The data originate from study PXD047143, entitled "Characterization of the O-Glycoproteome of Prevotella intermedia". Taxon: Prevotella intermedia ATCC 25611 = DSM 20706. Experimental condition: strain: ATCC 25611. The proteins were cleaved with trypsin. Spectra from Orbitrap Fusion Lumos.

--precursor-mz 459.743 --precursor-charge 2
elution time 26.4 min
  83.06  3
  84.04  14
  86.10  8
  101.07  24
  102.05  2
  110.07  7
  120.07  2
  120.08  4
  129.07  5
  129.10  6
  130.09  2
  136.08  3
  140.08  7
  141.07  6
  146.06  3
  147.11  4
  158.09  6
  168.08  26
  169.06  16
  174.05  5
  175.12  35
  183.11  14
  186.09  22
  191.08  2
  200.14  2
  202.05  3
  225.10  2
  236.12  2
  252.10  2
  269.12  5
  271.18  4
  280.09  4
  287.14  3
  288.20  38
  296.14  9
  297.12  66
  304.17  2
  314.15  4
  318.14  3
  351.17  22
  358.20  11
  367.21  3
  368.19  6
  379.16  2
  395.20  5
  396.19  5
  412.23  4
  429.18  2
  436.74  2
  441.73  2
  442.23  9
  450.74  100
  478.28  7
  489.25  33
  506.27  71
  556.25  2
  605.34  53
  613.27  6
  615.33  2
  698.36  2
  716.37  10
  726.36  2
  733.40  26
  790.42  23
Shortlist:
- QGQVW[+31.9898]IR 90%
PTMs: dioxidation on W5
Molecular formula: C40H63N13O12
Theoretical neutral mass: 917.4719 Da
Explained intensity: 77%
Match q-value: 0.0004
Taxon: Prevotella intermedia
Measured neutral mass: 917.471 Da
Residues the ladder does not order: none
Fragment annotation: y1 (175.12), y2 (288.20), y3 (506.27), y4 (605.34), y5 (733.40), y6 (790.42), b2 (186.09), b3 (314.15), y2-NH3 (271.18), y3-NH3 (489.25), y5-NH3 (716.37), b2-H2O (168.08), b2-NH3 (169.06), b3-H2O (296.14), b3-NH3 (297.12), b4-H2O (395.20), b4-NH3 (396.19), b5-H2O (613.27), b6-H2O (726.36), a1 (101.07), a2 (158.09), precursor-H2O²⁺ (450.74), int(VW[+31.9898]) (318.14), Imm-Q-NH3 (84.04), Imm-L/I (86.10)